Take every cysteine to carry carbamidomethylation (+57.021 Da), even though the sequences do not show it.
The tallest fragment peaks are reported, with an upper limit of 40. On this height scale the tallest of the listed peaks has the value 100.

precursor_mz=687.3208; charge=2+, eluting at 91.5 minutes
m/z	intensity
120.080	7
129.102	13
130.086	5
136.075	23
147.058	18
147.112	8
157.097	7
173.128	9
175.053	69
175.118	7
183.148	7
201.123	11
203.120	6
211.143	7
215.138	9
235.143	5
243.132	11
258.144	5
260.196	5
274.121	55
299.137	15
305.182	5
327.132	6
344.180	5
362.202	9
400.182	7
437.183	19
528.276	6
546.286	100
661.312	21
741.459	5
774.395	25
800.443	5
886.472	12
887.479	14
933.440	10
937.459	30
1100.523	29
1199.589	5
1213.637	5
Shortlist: {"[Carbamyl]-MVYYLDPSSQK": "99%"}
Modified residues: carbamylation on the N-terminus
Molecular formula: C61H92N14O20S
Backbone bonds with an ion: 8 of 10
Source protein: N-alpha-acetyltransferase 15, NatA auxiliary subunit (NAA15, Q9BXJ9)
Residues: 771-781
Protein's organism: Homo sapiens
Residues whose order the peaks leave open: P7-S8, S9-Q10
Ions assigned: 546.286 y5 | 175.053 b1 | 274.121 b2 | 937.459 y8 | 1100.523 y9 | 774.395 y7 | 136.075 imm(Y) | 661.312 y6 | 437.183 b3 | 147.058 a1 | 299.137 internal YY-CO | 129.102 y1-H2O | 362.202 y3 | 147.112 y1 | 400.182 internal PSSQ | 327.132 internal YY | 528.276 y5-H2O | 1199.589 y10 | 258.144 y2-NH3 | 130.086 y1-NH3

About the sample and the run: Biological source: Homo sapiens. Sample details: run type: fraction series; strain: HEK293; material: cells; dose: 1 mg peptide; fraction: 01. Protein digestion was performed with trypsin. Fragmentation type: HCD.